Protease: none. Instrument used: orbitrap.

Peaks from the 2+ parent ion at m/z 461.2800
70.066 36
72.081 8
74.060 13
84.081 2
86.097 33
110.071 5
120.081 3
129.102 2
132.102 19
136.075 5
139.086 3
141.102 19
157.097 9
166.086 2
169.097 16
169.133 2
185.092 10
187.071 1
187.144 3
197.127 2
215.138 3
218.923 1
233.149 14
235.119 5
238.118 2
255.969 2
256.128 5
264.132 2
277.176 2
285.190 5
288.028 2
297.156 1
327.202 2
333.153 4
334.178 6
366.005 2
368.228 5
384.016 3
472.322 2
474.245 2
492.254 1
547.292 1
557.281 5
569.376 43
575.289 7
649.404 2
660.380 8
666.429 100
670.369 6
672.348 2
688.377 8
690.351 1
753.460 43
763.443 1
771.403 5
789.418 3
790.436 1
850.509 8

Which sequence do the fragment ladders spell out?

Given a precursor m/z of 461.2800 and a charge of 2+, the neutral mass equals 920.545 Da.

Stepping through the y ions from the C-terminus, beginning from water plus a proton (19.018):
y1 132.102: +113.084 = L/I
y 472.322: +340.220 = residues not identified by this step
y 569.376: +97.054 = P
y 666.429: +97.053 = P
y 753.460: +87.031 = S
y 850.509: +97.049 = P
Step from the final y ion to the whole peptide (MH+): 71.04 = A

b series, reading in from the N-terminus, initial value a proton (1.007):
b2 169.097: +168.090 = perhaps A + P (order unknown)
b3 256.128: +87.031 = S

These steps get as far as APSPP<gap 340.220>L, leaving the gaps open. L = Leu or Ile.

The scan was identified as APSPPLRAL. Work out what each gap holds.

340.220: LRA, 340.222 by calculation
Total: 920.544 Da calculated, 920.545 Da from the precursor.

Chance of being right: 99%
Interpreted peaks: 70.066: imm P, 86.097: imm L/I, 132.102: y1, 141.102: a2, 157.097: int PS-CO, 169.097: b2, 185.092: int PS, 238.118: b3-H2O, 256.128: b3, 285.190: y5²⁺, 368.228: y7-H2O²⁺, 472.322: y4, 569.376: y5, 649.404: y6-NH3, 666.429: y6, 753.460: y7, 850.509: y8